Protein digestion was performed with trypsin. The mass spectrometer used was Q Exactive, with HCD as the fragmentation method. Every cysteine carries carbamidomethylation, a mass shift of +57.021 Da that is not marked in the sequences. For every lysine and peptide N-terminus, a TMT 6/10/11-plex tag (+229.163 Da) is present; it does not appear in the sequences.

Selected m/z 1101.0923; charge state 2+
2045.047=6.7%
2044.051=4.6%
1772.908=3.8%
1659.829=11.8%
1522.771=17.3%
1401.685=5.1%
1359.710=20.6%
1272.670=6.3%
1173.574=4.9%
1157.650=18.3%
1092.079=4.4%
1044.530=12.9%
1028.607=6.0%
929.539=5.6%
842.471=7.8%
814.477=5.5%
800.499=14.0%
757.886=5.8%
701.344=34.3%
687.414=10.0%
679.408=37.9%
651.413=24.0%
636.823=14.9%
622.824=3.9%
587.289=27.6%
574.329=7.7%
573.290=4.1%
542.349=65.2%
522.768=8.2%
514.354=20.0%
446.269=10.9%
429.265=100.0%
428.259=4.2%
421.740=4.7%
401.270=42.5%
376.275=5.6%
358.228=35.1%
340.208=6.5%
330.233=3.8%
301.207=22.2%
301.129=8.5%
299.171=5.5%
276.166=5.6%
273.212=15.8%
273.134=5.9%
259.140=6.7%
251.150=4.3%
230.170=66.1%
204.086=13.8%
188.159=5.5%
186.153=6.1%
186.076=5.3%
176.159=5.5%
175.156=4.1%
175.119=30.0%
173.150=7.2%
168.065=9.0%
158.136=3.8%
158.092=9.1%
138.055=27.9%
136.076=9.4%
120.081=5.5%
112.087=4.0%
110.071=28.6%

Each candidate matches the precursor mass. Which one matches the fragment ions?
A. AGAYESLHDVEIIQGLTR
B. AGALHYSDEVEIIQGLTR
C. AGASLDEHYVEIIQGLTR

B, namely AGALHYSDEVEIIQGLTR. Per candidate, the matched b and y ions number 18 for A, 27 for B and 18 for C.

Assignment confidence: high
Explained peaks: b3 (429.265) | whole tag (230.170) | b4 (542.349) | a3 (401.270) | b5 (679.408) | b2 (358.228) | b11²⁺ (701.344) | y1 (175.119) | H immonium (110.071) | b9²⁺ (587.289) | a5 (651.413) | b1 (301.207) | y12 (1359.710) | a4 (514.354) | y10 (1157.650) | y13 (1522.771) | a1 (273.212) | b10²⁺ (636.823) | y7 (800.499) | b8 (1044.530) | y14 (1659.829) | y4 (446.269) | y6 (687.414) | Y immonium (136.076) | y1-NH3 (158.092) | int HY (301.129) | b6 (842.471) | y5 (574.329) | y2-NH3 (259.140) | y11 (1272.670) | y9 (1028.607) | int HY-CO (273.134) | b12²⁺ (757.886) | y8 (929.539) | y2 (276.166) | int IQG (299.171) | a6 (814.477) | b11 (1401.685) | b9 (1173.574) | prec-H2O²⁺ (1092.079) | int LH (251.150) | y4-H2O (428.259) | R-NH3 immonium (112.087) | y15 (1772.908) | a2 (330.233)